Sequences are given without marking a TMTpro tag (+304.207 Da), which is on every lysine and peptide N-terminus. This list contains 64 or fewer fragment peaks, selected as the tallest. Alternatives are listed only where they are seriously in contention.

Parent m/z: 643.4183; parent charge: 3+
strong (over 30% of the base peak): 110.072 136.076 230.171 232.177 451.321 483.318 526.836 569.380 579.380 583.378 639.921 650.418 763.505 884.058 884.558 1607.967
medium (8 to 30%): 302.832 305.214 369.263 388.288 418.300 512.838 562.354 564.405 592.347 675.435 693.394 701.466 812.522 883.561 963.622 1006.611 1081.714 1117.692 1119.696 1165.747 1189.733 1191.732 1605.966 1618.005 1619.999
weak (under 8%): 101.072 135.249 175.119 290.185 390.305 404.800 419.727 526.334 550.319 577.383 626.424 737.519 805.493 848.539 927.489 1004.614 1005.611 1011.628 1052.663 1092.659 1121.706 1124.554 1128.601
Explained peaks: 101.07 -> imm(Q) | 305.21 -> whole tag | 369.26 -> b1++ | 451.32 -> y1 | 483.32 -> b3++ | 526.84 -> b4++ | 562.35 -> y2-NH3 | 579.38 -> y2 | 583.38 -> b5++ | 639.92 -> b6++ | 650.42 -> y3 | 675.44 -> b7++ | 737.52 -> b1 | 763.51 -> y4 | 963.62 -> y6 | 1052.66 -> b4 | 1092.66 -> y7 | 1165.75 -> b5 | 1191.73 -> y8
Top hit: KVESLIAQK, 99%
Modifications: only the fixed ones
Elemental formula: C69[13C]21H157N15[15N]6O23
Error: +2.2 ppm
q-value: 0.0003
Protein match: Laminin subunit beta-1 (Lamb1, P02469)
Precursor neutral mass: 1927.233 Da

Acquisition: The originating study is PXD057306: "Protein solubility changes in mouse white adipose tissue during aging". Organism: Mus musculus. The proteins underwent trypsin digestion. Spectra were recorded on Q Exactive HF using HCD fragmentation.